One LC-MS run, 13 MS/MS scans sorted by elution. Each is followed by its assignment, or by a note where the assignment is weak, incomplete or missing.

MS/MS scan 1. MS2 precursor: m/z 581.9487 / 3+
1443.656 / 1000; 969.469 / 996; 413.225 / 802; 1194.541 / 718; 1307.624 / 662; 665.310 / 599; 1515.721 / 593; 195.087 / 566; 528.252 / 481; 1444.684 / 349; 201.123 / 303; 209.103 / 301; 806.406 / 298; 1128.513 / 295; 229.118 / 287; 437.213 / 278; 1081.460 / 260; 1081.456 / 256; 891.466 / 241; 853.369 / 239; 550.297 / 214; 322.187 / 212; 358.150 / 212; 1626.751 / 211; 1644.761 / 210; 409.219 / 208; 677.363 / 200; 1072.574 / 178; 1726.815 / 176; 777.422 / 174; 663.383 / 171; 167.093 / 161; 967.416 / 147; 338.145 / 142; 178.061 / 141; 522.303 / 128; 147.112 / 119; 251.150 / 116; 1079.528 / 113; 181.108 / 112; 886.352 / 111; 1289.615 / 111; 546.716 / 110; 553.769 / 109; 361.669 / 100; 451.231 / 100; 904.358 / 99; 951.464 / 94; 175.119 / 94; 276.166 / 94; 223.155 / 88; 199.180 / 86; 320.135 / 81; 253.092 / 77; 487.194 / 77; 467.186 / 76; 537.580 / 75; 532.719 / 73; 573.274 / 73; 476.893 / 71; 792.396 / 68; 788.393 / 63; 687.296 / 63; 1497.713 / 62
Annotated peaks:
- y1 +R, 175.119
- y2 +T, 276.166
- y3 +H, 413.225
- y4 +D, 528.252
- y5 +H, 665.310
- y6^2 +G, 361.669
- y7 +M, 853.369
- y8 +N, 967.416
- y9 +N, 1081.460
- y10 +I, 1194.541
- y11 +L, 1307.624
- y12 +H, 1444.684
- y13 +A, 1515.721
- y14 +E, 1644.761
- b2 +VE, 229.118
- b4 +AH, 437.213
- b5 +L, 550.297
- b6 +I, 663.383
- b7 +N, 777.422
- b8 +N, 891.466
- b10 +MG, 1079.528
- y9-17^2, 532.719
- y11-18, 1289.615
- y13-18, 1497.713
- y14-18, 1626.751
- a2, 201.123
- a4, 409.219
- a5, 522.303
- internal GH-28, 167.093
- internal AH-28, 181.108
- internal GH, 195.087
- internal AH, 209.103
- internal HL-28, 223.155
- internal HL, 251.150
- internal HD, 253.092
- internal EAH-18, 320.135
- internal AHL, 322.187
- internal EAH, 338.145
- internal EAHL, 451.231
ID: VEAHLINNMGHDHTR, probability 99%

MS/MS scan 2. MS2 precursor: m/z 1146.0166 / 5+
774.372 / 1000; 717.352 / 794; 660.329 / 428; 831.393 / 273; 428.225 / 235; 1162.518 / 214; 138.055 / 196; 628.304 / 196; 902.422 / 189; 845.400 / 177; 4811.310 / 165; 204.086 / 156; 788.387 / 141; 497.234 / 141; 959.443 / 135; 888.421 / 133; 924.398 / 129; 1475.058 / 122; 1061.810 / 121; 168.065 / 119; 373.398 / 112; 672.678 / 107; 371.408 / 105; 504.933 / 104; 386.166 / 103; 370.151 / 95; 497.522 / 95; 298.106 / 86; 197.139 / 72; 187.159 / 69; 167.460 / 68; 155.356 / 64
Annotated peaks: nothing assigned
ID: not identified

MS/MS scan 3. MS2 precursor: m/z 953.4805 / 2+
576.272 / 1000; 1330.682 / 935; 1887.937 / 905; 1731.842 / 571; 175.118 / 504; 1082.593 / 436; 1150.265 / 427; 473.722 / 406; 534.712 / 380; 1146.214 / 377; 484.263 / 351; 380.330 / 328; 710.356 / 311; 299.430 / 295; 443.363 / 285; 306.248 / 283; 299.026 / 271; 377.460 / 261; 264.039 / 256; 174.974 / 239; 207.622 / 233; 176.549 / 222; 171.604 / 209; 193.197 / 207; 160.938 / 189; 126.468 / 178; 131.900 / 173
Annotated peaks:
- y1 +R, 175.118
- y5, 576.272
- b5, 484.263
- b7 +PE, 710.356
- b13, 1330.682
- b17, 1731.842
ID: NGVGRPEGIVVHDTANDR, probability 60% / something else, probability 40%

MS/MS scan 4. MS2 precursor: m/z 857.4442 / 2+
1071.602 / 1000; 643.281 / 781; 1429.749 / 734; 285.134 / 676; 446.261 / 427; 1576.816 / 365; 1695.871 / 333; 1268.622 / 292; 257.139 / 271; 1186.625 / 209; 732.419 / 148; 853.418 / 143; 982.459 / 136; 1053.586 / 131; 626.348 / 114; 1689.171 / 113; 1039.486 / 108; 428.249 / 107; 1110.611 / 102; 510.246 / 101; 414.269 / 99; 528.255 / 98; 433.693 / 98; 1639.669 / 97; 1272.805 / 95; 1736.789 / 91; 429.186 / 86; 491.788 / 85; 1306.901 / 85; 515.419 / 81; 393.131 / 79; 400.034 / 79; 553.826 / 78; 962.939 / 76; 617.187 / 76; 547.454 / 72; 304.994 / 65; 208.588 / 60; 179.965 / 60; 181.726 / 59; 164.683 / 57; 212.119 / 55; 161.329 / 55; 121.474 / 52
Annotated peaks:
- y4, 446.261
- y7 +GTK, 732.419
- y10 +PIE, 1071.602
- y11 +D, 1186.625
- y14 +GSV, 1429.749
- y15 +F, 1576.816
- b2 +HF, 285.134
- b4 +GS, 429.186
- b5 +V, 528.255
- b6 +D, 643.281
- b8 +PI, 853.418
- b9 +E, 982.459
- b10 +G, 1039.486
- b12 +TK, 1268.622
- y4-18, 428.249
- y10-18, 1053.586
- b5-18, 510.246
- a2, 257.139
- internal PIEGTK, 626.348
ID: HFGSVDPIEGTKPTTK, probability 99%

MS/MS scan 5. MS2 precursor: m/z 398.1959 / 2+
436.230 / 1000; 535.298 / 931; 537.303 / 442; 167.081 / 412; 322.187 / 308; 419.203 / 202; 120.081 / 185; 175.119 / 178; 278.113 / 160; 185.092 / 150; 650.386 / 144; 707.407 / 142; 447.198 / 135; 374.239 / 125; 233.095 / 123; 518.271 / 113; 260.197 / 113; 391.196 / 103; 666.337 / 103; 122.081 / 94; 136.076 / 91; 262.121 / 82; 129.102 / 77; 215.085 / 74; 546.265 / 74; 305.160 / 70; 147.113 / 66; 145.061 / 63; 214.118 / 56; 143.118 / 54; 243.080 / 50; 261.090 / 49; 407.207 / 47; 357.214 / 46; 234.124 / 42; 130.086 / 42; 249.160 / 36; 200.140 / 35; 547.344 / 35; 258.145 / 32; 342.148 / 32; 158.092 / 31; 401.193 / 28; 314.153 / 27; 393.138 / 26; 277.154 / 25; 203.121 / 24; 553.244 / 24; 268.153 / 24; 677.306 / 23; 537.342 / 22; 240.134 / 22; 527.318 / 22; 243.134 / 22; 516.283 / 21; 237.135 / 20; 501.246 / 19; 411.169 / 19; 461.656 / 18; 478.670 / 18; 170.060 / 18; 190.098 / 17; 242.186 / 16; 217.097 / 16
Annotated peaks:
- y1 +K, 147.113
- y4 +GVA, 374.239
- y5 +Y, 537.303
- y6 +E, 666.337
- y1-18, 129.102
- y1-17, 130.086
- y2-18, 200.140
- y4-17, 357.214
- Imm-Y, 136.076
ID: EEYGVAK, probability 75% / something else, probability 25%

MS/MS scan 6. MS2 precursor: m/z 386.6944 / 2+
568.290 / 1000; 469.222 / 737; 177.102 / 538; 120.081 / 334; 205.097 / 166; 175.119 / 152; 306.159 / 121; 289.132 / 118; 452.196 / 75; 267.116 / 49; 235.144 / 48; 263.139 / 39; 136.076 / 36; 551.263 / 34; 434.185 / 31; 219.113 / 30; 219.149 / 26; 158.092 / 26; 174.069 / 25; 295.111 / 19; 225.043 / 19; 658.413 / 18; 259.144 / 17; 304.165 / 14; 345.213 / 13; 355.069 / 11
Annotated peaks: nothing assigned
ID: unknown

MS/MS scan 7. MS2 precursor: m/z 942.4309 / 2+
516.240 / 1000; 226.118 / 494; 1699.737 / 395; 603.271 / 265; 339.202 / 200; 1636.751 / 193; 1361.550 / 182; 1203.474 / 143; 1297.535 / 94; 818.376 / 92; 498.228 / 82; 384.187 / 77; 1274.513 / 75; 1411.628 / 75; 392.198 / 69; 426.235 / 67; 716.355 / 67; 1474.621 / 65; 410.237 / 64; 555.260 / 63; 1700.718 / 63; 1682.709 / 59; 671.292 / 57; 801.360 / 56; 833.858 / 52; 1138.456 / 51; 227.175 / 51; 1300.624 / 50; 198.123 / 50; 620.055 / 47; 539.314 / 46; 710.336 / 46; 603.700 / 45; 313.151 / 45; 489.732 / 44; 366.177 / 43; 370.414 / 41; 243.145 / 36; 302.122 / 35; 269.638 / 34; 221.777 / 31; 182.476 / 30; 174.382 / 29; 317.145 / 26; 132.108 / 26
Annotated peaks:
- y3 +NMK, 392.198
- y4 +Y, 555.260
- y10, 1203.474
- y11 +A, 1274.513
- y12 +S, 1361.550
- y13 +L, 1474.621
- y15 +PQ, 1699.737
- b4, 410.237
- y15-17, 1682.709
- internal LPQ, 339.202
- internal PQLS, 426.235
ID: ALPQLSAGSNM[+15.9949]QDYNMK, probability 90%

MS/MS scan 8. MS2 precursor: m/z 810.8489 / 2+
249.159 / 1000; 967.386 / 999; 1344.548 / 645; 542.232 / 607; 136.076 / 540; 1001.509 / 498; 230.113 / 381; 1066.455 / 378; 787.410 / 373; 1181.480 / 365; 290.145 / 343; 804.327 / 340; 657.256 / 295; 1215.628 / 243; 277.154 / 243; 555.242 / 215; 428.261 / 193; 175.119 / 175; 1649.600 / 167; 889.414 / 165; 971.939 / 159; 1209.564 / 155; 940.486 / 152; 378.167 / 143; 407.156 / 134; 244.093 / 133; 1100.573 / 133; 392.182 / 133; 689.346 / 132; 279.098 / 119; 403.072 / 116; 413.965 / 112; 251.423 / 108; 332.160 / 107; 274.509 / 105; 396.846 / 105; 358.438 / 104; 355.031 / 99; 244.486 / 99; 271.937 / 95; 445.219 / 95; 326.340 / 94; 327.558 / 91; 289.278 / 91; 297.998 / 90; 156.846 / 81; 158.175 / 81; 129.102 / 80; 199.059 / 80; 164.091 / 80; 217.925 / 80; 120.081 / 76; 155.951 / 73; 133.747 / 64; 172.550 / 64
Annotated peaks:
- y1 +R, 175.119
- y2 +D, 290.145
- y4 +HD, 542.232
- y5 +D, 657.256
- y6 +F, 804.327
- y7 +Y, 967.386
- y8 +V, 1066.455
- y9 +D, 1181.480
- y10 +Y, 1344.548
- b2 +YI, 277.154
- b4 +YD, 555.242
- a2, 249.159
- internal YD, 279.098
- internal YDV, 378.167
- internal IYD, 392.182
- Imm-F, 120.081
- Imm-Y, 136.076
ID: YIYDVYFDHDDR, probability 99%

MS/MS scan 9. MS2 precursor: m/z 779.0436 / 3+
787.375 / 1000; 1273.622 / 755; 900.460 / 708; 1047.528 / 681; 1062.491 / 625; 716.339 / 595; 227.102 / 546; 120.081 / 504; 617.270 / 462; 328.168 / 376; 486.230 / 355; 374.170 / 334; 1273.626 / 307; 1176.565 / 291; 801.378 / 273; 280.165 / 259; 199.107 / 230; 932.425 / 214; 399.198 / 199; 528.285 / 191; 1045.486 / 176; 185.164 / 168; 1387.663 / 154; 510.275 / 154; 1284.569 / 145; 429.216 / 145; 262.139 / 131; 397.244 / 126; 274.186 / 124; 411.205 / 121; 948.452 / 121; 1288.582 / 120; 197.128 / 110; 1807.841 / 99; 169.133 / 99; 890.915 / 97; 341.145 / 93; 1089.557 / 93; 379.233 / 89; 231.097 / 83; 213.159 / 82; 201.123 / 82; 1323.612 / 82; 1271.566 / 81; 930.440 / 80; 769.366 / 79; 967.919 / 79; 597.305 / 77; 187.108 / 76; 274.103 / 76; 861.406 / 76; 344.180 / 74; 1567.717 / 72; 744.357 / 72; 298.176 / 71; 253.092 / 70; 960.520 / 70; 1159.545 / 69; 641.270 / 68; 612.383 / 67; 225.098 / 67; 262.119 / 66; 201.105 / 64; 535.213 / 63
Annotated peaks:
- y2 +DK, 262.139
- y3 +H, 399.198
- y4 +S, 486.230
- y5 +M, 617.270
- y6 +V, 716.339
- y7 +A, 787.375
- y8 +L, 900.460
- y9 +F, 1047.528
- y10 +E, 1176.565
- y11 +P, 1273.626
- y12 +N, 1387.663
- y16, 1807.841
- b3 +MPV, 328.168
- b4 +T, 429.216
- b5 +V, 528.285
- b7 +SE, 744.357
- b8 +G, 801.378
- b9 +F, 948.452
- b10 +N, 1062.491
- b11 +P, 1159.545
- b12 +E, 1288.582
- y7-18, 769.366
- b4-18, 411.205
- b5-18, 510.275
- b6-18, 597.305
- b9-18, 930.440
- b12-17, 1271.566
- a2, 201.105
- internal PV-28, 169.133
- internal VS, 187.108
- internal PV, 197.128
- internal PE-28, 199.107
- internal VT, 201.123
- internal SH, 225.098
- internal PE, 227.102
- internal HD, 253.092
- internal FN, 262.119
- internal SEG, 274.103
- internal PVT-18, 280.165
- internal PVT, 298.176
- internal NPE, 341.145
- internal PEF, 374.170
- internal PVTV, 397.244
- Imm-F, 120.081
ID: MPVTVSEGFNPEFLAVMSHDK, probability 65% / PMVTVSEGFNPEFLAVMSHDK, probability 35%
The peaks leave doubt about the order of one residue pair.

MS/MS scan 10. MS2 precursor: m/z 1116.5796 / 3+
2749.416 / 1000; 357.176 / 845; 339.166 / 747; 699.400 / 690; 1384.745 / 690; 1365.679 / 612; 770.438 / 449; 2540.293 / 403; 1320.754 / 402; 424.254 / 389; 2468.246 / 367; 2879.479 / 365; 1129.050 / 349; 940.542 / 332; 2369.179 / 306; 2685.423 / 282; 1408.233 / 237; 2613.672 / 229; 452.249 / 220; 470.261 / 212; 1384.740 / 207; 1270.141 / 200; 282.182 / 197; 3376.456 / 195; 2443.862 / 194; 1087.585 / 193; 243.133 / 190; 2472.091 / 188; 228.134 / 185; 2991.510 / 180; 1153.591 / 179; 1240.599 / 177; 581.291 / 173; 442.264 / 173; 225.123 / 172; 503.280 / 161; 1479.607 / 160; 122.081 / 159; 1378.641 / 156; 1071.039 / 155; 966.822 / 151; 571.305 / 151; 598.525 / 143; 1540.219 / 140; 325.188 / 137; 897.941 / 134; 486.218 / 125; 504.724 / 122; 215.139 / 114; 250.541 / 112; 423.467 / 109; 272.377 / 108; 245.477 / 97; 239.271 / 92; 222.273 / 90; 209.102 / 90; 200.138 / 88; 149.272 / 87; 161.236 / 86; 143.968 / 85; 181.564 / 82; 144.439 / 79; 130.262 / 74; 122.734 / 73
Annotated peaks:
- y5, 503.280
- y7 +PV, 699.400
- y8 +A, 770.438
- y9^2 +I, 442.264
- y10 +G, 940.542
- y11 +M[+15.9949], 1087.585
- y14 +PSI, 1384.745
- y22^2, 1071.039
- y24 +LD, 2369.179
- y25 +V, 2468.246
- y26^2 +A, 1270.141
- y28 +PL, 2749.416
- b2 +EL, 243.133
- b3 +N, 357.176
- b4 +I, 470.261
- y14-64, 1320.754
- y28-64, 2685.423
- b2-18, 225.123
- b3-18, 339.166
- b4-18, 452.249
- b5-18, 581.291
- a2, 215.139
- internal LN-28, 200.138
- internal LN, 228.134
- internal PLA, 282.182
- internal APVG, 325.188
- internal PVGAV, 424.254
ID: ELNIEPLAVLDGFGSHGVDPSIM[+15.9949]GIAPVGAVEK, probability 90%

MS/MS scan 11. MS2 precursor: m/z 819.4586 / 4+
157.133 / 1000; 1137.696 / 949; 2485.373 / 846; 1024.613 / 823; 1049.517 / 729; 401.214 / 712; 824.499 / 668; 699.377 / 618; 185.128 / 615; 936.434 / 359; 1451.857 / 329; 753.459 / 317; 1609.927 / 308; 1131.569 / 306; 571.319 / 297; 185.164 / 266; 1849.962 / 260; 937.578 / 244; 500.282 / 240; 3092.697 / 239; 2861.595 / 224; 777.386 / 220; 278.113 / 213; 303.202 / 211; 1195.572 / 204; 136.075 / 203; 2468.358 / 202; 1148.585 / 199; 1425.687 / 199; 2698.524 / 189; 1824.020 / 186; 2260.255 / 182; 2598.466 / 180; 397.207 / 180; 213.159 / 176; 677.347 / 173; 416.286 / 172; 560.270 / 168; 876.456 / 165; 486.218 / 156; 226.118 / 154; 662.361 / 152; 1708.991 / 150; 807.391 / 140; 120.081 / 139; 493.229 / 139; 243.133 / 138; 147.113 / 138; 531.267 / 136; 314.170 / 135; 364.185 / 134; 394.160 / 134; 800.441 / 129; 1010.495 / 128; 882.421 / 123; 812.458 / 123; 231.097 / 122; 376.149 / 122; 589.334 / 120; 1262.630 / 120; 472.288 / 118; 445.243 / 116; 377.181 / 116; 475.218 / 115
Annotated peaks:
- y1 +K, 147.113
- y3 +GV, 303.202
- y4 +I, 416.286
- y7 +SHL, 753.459
- y8 +A, 824.499
- y9 +I, 937.578
- y10 +S, 1024.613
- y11 +L, 1137.696
- y15, 1451.857
- y17 +GT, 1609.927
- y18 +V, 1708.991
- y19 +D, 1824.020
- y23, 2260.255
- y25 +PQ, 2485.373
- y26 +L, 2598.466
- b2 +AI, 185.128
- b3 +E, 314.170
- b6 +TYV, 677.347
- y25-17, 2468.358
- b4-18, 397.207
- b5-18, 560.270
- a2, 157.133
- internal VL-28, 185.164
- internal VL, 213.159
- internal PQ, 226.118
- internal ET, 231.097
- internal IE, 243.133
- internal TYV, 364.185
- internal ETY-18, 376.149
- internal ETY, 394.160
- internal ETYV, 493.229
- internal PQHSVI, 662.361
- Imm-Y, 136.075
ID: AIETYVLPQHSVIDVGTGSGILSIASHLIGVK, probability 99%

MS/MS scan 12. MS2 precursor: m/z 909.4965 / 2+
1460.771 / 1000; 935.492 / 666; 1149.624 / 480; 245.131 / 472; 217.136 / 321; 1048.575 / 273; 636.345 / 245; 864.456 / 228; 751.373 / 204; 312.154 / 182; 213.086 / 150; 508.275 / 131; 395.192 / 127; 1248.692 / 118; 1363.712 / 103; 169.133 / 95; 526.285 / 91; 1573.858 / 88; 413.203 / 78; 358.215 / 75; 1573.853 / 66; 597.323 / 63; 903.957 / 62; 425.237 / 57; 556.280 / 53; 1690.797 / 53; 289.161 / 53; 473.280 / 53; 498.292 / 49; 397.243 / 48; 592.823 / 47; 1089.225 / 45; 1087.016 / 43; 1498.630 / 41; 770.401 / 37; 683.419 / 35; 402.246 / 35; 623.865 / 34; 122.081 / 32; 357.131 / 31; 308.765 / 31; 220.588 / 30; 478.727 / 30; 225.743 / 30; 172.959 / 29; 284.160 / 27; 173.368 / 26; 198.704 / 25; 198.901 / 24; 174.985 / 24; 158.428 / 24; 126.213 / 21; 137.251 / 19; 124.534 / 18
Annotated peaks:
- y2 +NR, 289.161
- y3 +L, 402.246
- y4 +A, 473.280
- y5 +Y, 636.345
- y6 +D, 751.373
- y7 +L, 864.456
- y8 +A, 935.492
- y9 +I, 1048.575
- y10 +T, 1149.624
- y11 +V, 1248.692
- y12 +D, 1363.712
- y13 +P, 1460.771
- y14 +L, 1573.858
- b2 +IM, 245.131
- b3 +L, 358.215
- a2, 217.136
- internal PD, 213.086
- internal PDV, 312.154
- internal PDVT, 413.203
- internal LPDV, 425.237
- internal PDVTI, 526.285
- internal PDVTIA, 597.323
ID: IMLPDVTIALDYALNR, probability 99%

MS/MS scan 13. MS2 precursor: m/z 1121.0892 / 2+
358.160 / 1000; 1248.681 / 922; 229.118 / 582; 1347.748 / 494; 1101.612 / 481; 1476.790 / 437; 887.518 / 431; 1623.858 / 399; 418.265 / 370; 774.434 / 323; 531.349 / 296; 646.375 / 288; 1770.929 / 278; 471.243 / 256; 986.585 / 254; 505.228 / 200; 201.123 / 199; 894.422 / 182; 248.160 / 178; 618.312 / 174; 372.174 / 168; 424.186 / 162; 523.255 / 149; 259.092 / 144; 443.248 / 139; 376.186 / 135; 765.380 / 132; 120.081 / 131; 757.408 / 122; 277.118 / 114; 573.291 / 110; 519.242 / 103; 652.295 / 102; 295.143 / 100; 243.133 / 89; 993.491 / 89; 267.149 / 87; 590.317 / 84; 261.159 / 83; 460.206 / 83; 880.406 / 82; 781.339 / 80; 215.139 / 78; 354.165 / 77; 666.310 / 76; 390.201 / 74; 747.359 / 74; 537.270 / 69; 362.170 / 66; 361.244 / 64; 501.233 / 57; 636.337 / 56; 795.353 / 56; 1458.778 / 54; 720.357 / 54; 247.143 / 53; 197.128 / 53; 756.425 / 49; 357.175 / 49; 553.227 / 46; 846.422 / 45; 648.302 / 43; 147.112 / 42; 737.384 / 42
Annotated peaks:
- y1 +K, 147.112
- y2 +T, 248.160
- y3 +L, 361.244
- y4 +G, 418.265
- y5 +L, 531.349
- y6 +D, 646.375
- y7 +Q, 774.434
- y8 +L, 887.518
- y9 +V, 986.585
- y10 +D, 1101.612
- y11 +F, 1248.681
- y12 +V, 1347.748
- y13 +E, 1476.790
- y14 +F, 1623.858
- y15 +F, 1770.929
- b2 +VE, 229.118
- b3 +E, 358.160
- b4 +I, 471.243
- b5 +F, 618.312
- b6 +F, 765.380
- b7 +E, 894.422
- b8 +V, 993.491
- y7-18, 756.425
- y7-17, 757.408
- y13-18, 1458.778
- a2, 201.123
- a4, 443.248
- a5, 590.317
- a6, 737.384
- internal LT-18, 197.128
- internal LT, 215.139
- internal EI, 243.133
- internal VF, 247.143
- internal EE, 259.092
- internal IF, 261.159
- internal FF-28, 267.149
- internal FE, 277.118
- internal FF, 295.143
- internal EEI-18, 354.165
- internal LQD, 357.175
- internal VFD, 362.170
- internal EEI, 372.174
- internal FEV, 376.186
- internal EIF, 390.201
- internal FFE, 424.186
- internal EEIF, 519.242
- internal FFEV, 523.255
- internal EIFF, 537.270
- Imm-F, 120.081
ID: VEEIFFEVFDVLQDLGLTK, probability 99%

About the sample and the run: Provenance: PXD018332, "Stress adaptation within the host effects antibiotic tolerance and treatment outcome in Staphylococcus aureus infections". Material from Staphylococcus aureus was analysed. Insoluble protein fraction digested with trypsin by microwave-assisted digestion (60°C, 30 min), dried, dissolved in 0.1% formic acid; nanoAcquity UPLC coupled to Q Exactive, HCD fragmentation. Recorded for this sample: extract: insoluble protein fraction, trypsin digest. Cleaved with trypsin. The instrument in this experiment was Q Exactive.